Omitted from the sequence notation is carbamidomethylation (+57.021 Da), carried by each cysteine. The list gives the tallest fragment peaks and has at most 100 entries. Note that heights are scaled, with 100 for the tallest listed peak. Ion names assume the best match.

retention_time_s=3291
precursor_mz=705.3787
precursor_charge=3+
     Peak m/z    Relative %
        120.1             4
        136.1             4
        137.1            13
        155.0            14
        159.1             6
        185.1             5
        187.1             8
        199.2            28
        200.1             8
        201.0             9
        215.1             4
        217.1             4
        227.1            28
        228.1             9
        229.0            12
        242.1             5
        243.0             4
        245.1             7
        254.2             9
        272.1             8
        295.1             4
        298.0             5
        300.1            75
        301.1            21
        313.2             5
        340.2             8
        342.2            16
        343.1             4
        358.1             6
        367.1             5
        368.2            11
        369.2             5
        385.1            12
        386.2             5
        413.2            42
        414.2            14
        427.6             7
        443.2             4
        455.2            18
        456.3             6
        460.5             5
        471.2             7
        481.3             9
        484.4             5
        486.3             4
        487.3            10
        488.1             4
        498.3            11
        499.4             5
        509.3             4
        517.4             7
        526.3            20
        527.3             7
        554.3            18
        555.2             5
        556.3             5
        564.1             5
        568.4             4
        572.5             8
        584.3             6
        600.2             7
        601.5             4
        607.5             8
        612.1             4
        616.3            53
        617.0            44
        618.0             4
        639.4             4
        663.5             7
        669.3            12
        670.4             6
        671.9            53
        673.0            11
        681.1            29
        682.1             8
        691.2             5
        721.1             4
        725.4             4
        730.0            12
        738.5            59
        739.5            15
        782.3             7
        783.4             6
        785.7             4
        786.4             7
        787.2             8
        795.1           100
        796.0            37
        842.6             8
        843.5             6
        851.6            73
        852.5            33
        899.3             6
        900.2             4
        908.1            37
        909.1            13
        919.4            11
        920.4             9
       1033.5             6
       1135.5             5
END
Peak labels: 155.0 = y1+ +K[+8.0142], 254.2 = y2+ +V, 368.2 = y3+ +N, 455.2 = y4+ +S, 554.3 = y5+ +V, 669.3 = y6+ +D, 919.4 = y8+ +HL, 1033.5 = y9+ +N, 517.4 = y9++, 616.3 = y11++ +PT, 681.1 = y12++ +E, 738.5 = y13++ +D, 795.1 = y14++ +L, 851.6 = y15++ +L, 908.1 = y16++ +L, 187.1 = b2+ +AD, 300.1 = b3+ +I, 413.2 = b4+ +L, 526.3 = b5+ +L, 639.4 = b6+ +L, 137.1 = y1-H2O+, 671.9 = y12-H2O++, 159.1 = a2+, 272.1 = a3+, 498.3 = a5+, 414.2 = b4+ M+1, 456.3 = y4+ M+1, 527.3 = b5+ M+1, 555.2 = y5+ M+1, 670.4 = y6+ M+1
Putative IDs:
1) ADILLLDEPTNHLDVSNVK[+8.0142] 99%
PTMs: a heavy SILAC label on K19 | Formula: C86[13C]6H152N22[15N]2O32 | Calculated monoisotopic mass: 2113.1146 Da | Matched intensity: 55% | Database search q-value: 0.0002 | Protein: [NU+] prion formation protein 1 (NEW1, Q08972) | Position in protein: 706-724 | Organism: Saccharomyces cerevisiae | Neutral mass: 2113.114 Da | Order taken from the database: A1-D2, P9-T10, H12-L13

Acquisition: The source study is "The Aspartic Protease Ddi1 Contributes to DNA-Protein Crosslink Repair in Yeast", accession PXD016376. In terms of species, the sample is from Saccharomyces cerevisiae. The study asks whether the conserved aspartic protease Ddi1 helps repair DNA-protein crosslinks in budding yeast. Chromatin from yeast lacking WSS1 and DDI1, complemented with either wild-type DDI1 or the protease-dead ddi1-D220A and treated with hydroxyurea, was compared by SILAC proteomics. Sample details: material: chromatin fraction. Protease for the digest: trypsin. How were the spectra acquired? On Orbitrap Fusion, using HCD. Fragments were measured at unit resolution, so match them within 0.5 m/z.